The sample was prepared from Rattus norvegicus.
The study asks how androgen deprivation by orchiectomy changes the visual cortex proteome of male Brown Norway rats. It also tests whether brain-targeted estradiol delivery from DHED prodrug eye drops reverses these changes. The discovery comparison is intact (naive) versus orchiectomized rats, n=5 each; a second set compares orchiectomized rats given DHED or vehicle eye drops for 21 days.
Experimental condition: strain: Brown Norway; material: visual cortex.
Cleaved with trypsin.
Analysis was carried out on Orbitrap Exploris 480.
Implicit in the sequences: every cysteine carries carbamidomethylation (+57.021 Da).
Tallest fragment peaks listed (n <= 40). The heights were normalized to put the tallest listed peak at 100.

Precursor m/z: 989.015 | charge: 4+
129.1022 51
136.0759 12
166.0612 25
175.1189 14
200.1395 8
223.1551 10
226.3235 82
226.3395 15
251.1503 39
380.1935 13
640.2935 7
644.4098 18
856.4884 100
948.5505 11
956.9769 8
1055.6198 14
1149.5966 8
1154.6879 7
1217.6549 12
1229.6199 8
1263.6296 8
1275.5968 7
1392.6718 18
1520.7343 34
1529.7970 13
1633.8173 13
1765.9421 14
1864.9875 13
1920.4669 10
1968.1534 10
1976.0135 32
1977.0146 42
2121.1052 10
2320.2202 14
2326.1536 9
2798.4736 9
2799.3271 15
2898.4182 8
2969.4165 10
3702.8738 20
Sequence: IHEEEVRELQEQLAQQQVHVEMDVAKPDLTAALR - probable
Molecular formula: C169H278N50O57S | Theoretical neutral mass: 3952.0113 Da | Matched intensity: 64% | Backbone bonds with an ion: 17 of 33 | From protein: Glial fibrillary acidic protein (Gfap, P47819) | Protein positions: 201-234 | Residues the ladder does not order: E4-Q10, A14-Q15, H19-V20, E21-D23, P27-D28, L29-L33
Peak annotations:
- 175.1189: y1
- 200.1395: internal-AK
- 223.1551: a2
- 251.1503: b2
- 380.1935: b3
- 644.4098: y6
- 856.4884: y8
- 1055.6198: y10
- 1154.6879: y11
- 1263.6296: b10
- 1392.6718: b11
- 1520.7343: b12
- 1529.7970: y14
- 1633.8173: b13
- 1765.9421: y16
- 1864.9875: y17
- 1920.4669: y33²⁺
- 1976.0135: y18-NH3
- 1977.0146: precursor²⁺
- 2121.1052: y19
- 2320.2202: y21
- 2799.3271: b23
- 2898.4182: b24
- 2969.4165: b25
- 3702.8738: y32